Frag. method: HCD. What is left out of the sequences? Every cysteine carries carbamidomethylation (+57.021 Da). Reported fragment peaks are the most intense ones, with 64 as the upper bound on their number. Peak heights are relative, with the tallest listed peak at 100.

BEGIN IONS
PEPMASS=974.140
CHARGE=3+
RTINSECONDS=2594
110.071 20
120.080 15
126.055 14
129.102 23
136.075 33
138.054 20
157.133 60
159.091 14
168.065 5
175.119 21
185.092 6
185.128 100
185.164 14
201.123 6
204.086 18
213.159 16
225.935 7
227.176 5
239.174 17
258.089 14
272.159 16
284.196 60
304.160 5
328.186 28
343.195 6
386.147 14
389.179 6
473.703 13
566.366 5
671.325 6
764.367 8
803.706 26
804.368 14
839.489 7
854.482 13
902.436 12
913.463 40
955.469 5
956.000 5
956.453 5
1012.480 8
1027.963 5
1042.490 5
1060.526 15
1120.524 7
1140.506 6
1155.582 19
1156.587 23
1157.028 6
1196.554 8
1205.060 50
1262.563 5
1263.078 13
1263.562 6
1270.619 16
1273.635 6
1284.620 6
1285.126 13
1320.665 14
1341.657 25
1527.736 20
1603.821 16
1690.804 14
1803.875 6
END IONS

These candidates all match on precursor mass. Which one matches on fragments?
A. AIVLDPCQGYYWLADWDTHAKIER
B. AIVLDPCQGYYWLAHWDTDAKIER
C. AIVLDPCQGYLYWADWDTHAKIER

C, AIVLDPCQGYLYWADWDTHAKIER.

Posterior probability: 99%
Assigned peaks: 110.071 Imm-H | 136.075 Imm-Y | 157.133 a2 | 159.091 Imm-W | 175.119 y1 | 185.128 b2 | 185.164 int(IV-CO) | 213.159 int(IV) | 258.089 int(PC) | 284.196 b3 | 304.160 y2 | 328.186 int(VLD) | 386.147 int(PCQ) | 671.325 y11++ | 764.367 y12++ | 854.482 y7 | 902.436 y14++ | 1012.480 y16++ | 1155.582 y9 | 1156.587 y9 M+1 | 1196.554 y19-NH3++ | 1205.060 y19++ | 1262.563 y20++ | 1270.619 y10 | 1341.657 y11 | 1527.736 y12 | 1690.804 y13 | 1803.875 y14